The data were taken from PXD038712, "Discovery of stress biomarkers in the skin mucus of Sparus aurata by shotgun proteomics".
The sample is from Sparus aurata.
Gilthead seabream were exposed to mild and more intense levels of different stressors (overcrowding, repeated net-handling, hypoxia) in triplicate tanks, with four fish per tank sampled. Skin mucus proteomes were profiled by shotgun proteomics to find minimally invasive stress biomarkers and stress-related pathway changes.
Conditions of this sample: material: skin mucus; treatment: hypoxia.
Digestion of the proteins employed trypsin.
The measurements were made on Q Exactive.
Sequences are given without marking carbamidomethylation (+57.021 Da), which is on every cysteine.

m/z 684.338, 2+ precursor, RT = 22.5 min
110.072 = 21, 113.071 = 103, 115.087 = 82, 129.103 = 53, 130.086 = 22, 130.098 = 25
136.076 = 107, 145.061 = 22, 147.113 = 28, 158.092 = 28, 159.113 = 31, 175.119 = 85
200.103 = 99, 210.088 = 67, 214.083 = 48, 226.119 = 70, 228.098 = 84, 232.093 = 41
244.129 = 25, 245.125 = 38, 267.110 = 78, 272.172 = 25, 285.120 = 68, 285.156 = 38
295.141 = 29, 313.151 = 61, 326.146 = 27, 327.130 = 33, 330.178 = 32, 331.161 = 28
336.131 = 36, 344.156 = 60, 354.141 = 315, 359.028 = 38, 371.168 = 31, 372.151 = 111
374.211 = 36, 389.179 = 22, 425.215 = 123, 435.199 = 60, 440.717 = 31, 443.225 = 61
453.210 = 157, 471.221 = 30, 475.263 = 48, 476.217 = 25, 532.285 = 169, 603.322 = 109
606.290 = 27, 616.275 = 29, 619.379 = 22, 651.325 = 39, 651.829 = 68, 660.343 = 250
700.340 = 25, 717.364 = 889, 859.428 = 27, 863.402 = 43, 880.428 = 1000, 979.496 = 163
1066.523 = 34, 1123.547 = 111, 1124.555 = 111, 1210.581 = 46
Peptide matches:
1) R(cit)SGSVYGGAGGSGVR (good, 90%)
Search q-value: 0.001 | From protein: Keratin, type I cytoskeletal 13-like (LOC115575999, A0A671WEC4) | Location: 22-36 | Species: Sparus aurata | Precursor neutral mass: 1366.661 Da | Order taken from the database: G11-V14
Annotation: [(130.098, "a1"), (136.076, "immonium Y"), (145.061, "internal-SG"), (158.092, "y1-NH3"), (175.119, "y1"), (214.083, "internal-SGS-H2O"), (226.119, "internal-GSV-H2O"), (228.098, "b2-NH3"), (232.093, "internal-SGS"), (244.129, "internal-GSV"), (245.125, "b2"), (285.120, "b3-NH3"), (331.161, "internal-SGSV"), (371.168, "b4-H2O"), (372.151, "b4-NH3"), (389.179, "b4"), (440.717, "y10++"), (471.221, "b5-NH3"), (475.263, "y5"), (532.285, "y6"), (603.322, "y7"), (660.343, "y8"), (700.340, "y9-NH3"), (717.364, "y9"), (863.402, "y10-NH3"), (880.428, "y10"), (979.496, "y11"), (1066.523, "y12"), (1123.547, "y13"), (1124.555, "y13 M+1"), (1210.581, "y14")]